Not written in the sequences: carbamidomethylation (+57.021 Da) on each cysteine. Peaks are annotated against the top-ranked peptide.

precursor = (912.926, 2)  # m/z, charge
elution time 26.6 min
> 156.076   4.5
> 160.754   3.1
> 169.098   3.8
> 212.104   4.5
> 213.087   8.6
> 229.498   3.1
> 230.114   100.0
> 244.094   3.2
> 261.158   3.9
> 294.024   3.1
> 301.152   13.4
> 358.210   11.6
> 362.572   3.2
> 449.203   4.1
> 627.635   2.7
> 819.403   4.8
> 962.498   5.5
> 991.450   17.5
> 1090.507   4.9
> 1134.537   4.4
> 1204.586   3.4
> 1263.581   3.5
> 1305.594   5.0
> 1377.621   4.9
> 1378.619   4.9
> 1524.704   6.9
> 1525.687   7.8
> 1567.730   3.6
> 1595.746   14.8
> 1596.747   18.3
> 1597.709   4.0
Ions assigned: y2 = 230.114, y3 = 301.152, b9 = 962.498, b11 = 1134.537, b12 = 1263.581, b14 = 1377.621, b15 = 1524.704, b16 = 1595.746, y2-H2O = 212.104, y2-NH3 = 213.087, int AP = 169.098, int EGG = 244.094, int YGID = 449.203, b14 M+1 = 1378.619, b16 M+1 = 1596.747
Hits: {"KYGIDATNVGDEGGFAPN": "90%"}
Mods: none | Calculated monoisotopic mass: 1823.8326 Da | Intensity explained: 70% | Bonds covered: 6 of 17 | Neutral mass: 1823.837 Da

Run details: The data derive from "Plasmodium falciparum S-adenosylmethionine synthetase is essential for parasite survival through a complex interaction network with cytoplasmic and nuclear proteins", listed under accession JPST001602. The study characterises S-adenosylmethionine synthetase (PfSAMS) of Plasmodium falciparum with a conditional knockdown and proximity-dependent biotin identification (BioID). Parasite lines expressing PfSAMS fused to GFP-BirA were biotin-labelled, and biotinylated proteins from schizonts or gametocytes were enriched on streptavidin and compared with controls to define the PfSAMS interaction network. Experimental condition: organism: Plasmodium falciparum; strain: NF54; extract: streptavidin pull-down of biotinylated proteins; method: nanoLC-MS/MS Orbitrap Exploris 480 DDA positive mode. Digest: trypsin. Precursor fragmentation: HCD.